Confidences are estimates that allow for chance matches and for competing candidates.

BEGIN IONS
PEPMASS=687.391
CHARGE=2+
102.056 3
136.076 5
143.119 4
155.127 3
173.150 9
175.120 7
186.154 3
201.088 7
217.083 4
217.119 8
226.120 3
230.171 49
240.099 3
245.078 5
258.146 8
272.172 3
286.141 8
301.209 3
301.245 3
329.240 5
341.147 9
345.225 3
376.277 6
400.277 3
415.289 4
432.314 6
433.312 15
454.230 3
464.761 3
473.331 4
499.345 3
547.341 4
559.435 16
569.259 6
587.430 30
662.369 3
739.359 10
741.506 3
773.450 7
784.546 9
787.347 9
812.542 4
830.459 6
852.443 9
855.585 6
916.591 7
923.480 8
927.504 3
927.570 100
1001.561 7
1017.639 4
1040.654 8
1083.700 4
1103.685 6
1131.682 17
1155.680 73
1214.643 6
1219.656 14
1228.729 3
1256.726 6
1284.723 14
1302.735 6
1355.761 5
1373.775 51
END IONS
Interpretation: [TMT6plex]-K[TMT6plex]PGADIDEA
ID confidence: near certain
Intensity explained: 61%
Cleavages seen: 7 of 8
Cleavage: one end was not made by the enzyme
Assignments:
ion	m/z
y8	787.347
b1	587.430
b3	741.506
b4	812.542
b5	927.570
b6	1040.654
b7	1155.680
b8	1284.723
y2-18	201.088
a1	559.435
a4	784.546
a8	1256.726
prec	1373.775
int. PGA	226.120
int. PGAD	341.147
int. PGADI	454.230
int. PGADID	569.259
imm E	102.056
whole tag	230.171

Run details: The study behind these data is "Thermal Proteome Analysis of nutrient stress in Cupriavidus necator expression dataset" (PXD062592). The analysed material came from Cupriavidus necator H16. Digested with trypsin. Spectra from Q Exactive. Peaks come from MaxQuant's processed lists, in which most multiply charged fragments are given as 1+.